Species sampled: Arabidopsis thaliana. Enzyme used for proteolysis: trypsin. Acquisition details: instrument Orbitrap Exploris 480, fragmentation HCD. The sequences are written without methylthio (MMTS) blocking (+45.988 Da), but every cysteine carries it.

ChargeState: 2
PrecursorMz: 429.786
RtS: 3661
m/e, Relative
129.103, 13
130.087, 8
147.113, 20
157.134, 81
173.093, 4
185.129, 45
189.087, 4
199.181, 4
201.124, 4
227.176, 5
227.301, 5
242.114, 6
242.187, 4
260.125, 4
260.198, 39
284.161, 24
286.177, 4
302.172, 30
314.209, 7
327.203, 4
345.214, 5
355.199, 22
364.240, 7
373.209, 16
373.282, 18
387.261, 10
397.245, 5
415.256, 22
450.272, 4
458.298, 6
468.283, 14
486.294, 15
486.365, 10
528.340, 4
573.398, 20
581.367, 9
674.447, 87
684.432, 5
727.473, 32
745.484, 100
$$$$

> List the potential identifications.
IATSLILK, probability 0.99

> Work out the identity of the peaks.
y1-H2O at 129.103; y1-NH3 at 130.087; y1 at 147.113; a2 at 157.134; int(AT) at 173.093; b2 at 185.129; int(TS) at 189.087; int(LI-CO) at 199.181; int(SL) at 201.124; int(LI) at 227.176; int(ATS-H2O) at 242.114; y2-H2O at 242.187; int(ATS) at 260.125; y2 at 260.198; int(TSL-H2O) at 284.161; b3 at 286.177; int(TSL) at 302.172; int(SLI) at 314.209; a4 at 345.214; b4-H2O at 355.199; y7-H2O++ at 364.240; b4 at 373.209; y3 at 373.282; int(TSLI) at 415.256; a5 at 458.298; b5-H2O at 468.283; b5 at 486.294; y4 at 486.365; y5 at 573.398; b6-H2O at 581.367; y6 at 674.447; y7-H2O at 727.473; y7 at 745.484

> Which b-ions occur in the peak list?
b2, b3, b4 and b5.

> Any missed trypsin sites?
There are none.